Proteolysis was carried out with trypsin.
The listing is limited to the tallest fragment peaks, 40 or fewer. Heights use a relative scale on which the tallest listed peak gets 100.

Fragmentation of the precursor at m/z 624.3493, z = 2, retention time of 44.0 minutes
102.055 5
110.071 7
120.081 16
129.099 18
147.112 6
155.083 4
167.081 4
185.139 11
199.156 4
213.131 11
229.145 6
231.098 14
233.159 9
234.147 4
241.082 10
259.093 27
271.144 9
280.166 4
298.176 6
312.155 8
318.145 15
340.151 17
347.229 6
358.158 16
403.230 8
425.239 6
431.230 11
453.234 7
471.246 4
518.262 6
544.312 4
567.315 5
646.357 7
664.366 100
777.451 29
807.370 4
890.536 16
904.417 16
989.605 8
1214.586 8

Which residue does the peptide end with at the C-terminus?
K = lysine.

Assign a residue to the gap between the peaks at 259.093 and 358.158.
The spacing comes out at 99.065. That corresponds to valine (V), residue mass 99.068.

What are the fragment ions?
| m/z | ion |
|---|---|
| 664.366 | y6 |
| 777.451 | y7 |
| 259.093 | b2 |
| 340.151 | b3-H2O |
| 890.536 | y8 |
| 358.158 | b3 |
| 318.145 | internal PGY |
| 231.098 | a2 |
| 431.230 | internal LPGY |
| 241.082 | b2-H2O |
| 989.605 | y9 |
| 453.234 | b4-H2O |
| 646.357 | y6-H2O |
| 347.229 | y3 |
| 147.112 | y1 |
| 518.262 | internal PGYLS |
| 567.315 | y5 |
| 102.055 | a1 |
| 471.246 | b4 |
| 234.147 | y2 |
| 155.083 | internal PG |

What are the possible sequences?
* EEVLLPGYLSK: confident

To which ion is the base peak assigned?
What appears at m/z 664.366 is y6, namely the last 6 residues (PGYLSK), charge 1+.

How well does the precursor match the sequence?
The deviation from the calculated m/z of 624.3477 is +2.5 ppm.

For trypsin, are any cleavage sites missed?
Count: 0.